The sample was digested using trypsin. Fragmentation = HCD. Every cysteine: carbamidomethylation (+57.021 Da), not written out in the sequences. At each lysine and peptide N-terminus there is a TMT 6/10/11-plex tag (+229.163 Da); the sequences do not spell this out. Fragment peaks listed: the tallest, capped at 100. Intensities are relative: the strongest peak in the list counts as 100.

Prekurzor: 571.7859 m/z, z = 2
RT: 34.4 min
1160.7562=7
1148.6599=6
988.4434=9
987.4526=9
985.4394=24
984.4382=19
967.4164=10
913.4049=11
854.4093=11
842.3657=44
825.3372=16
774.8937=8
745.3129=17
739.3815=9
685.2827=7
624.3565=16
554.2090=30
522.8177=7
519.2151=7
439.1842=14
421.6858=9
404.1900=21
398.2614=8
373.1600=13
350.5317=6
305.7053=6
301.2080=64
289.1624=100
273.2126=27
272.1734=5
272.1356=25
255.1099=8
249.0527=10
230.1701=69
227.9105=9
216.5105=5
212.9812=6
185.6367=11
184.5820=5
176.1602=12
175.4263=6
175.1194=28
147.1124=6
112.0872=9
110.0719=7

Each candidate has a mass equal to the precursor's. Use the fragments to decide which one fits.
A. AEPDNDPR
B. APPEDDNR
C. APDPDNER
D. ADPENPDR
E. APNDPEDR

B, APPEDDNR. b and y ions matched to peaks: 5 for A, 13 for B, 7 for C, 4 for D and 7 for E.

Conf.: 99%
Annotated peaks:
289.16	y2
230.17	cleaved tag
301.21	b1
842.37	y7
554.21	internal PPEDD
175.12	y1
273.21	a1
272.14	y2-NH3
404.19	y3
745.31	y6
825.34	y7-NH3
624.36	b4
439.18	internal PPED
373.16	y6^2
854.41	b6
421.69	y7^2
739.38	b5
112.09	immonium R-NH3
398.26	b2
519.22	y4